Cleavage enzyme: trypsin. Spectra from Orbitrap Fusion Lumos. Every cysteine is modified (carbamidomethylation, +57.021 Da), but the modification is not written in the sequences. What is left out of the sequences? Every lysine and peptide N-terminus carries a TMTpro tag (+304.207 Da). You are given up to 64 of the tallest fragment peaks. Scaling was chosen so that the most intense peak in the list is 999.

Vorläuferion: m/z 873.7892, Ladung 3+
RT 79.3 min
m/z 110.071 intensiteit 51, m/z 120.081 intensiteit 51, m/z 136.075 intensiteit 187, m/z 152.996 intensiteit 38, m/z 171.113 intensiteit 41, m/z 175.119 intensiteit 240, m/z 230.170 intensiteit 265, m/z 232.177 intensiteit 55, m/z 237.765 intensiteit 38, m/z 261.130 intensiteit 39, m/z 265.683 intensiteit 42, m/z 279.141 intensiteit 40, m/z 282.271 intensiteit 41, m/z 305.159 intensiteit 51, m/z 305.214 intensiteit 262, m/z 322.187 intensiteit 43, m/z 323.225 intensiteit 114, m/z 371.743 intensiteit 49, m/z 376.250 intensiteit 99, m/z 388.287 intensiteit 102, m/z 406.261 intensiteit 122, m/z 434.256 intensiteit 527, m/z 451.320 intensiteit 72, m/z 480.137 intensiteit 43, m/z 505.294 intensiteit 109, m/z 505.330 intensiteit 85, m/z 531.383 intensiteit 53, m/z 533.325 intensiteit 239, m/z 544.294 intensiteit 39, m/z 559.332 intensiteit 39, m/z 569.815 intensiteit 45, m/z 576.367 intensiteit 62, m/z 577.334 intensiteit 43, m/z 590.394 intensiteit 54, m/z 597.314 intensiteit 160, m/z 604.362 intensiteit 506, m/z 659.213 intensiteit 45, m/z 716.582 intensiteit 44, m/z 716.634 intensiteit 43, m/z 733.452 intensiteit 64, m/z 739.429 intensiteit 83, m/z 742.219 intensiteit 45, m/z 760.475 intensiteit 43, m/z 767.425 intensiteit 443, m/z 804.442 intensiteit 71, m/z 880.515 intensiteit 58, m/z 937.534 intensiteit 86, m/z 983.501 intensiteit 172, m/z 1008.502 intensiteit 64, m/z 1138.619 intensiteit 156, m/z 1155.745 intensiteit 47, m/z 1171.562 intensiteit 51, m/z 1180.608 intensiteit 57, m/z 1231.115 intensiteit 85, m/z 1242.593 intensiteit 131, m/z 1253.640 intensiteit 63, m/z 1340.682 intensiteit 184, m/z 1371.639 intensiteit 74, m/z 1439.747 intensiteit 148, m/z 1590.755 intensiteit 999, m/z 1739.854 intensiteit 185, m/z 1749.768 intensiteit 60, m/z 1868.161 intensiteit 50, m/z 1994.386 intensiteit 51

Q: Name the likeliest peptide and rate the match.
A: EVAYLGNEVSDEECLKR
Estimated confidence: 0.99

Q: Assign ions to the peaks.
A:
ion	m/z
Y immonium	136.075
internal VA	171.113
y1	175.119
cleaved tag	305.214
a1	406.261
b1	434.256
y5++	505.294
a2	505.330
b2	533.325
y6++	569.815
a3	576.367
y2-NH3	590.394
b3	604.362
a4	739.429
b4	767.425
b5	880.515
b6	937.534
y14++	1008.502
y6	1138.619
b8	1180.608
y7	1253.640
y8	1340.682
y9	1439.747

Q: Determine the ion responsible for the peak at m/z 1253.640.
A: The ion observed at m/z 1253.640 is y7. It represents the last 7 residues (DEECLKR), charge 1+.

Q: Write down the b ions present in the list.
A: b1, b2, b3, b4, b5, b6 and b8.

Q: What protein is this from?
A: N-acylneuraminate cytidylyltransferase (Cmas, Q99KK2), residues 365 to 381.

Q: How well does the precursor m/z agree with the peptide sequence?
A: Error in ppm: -1.9 (calculated m/z 873.7908).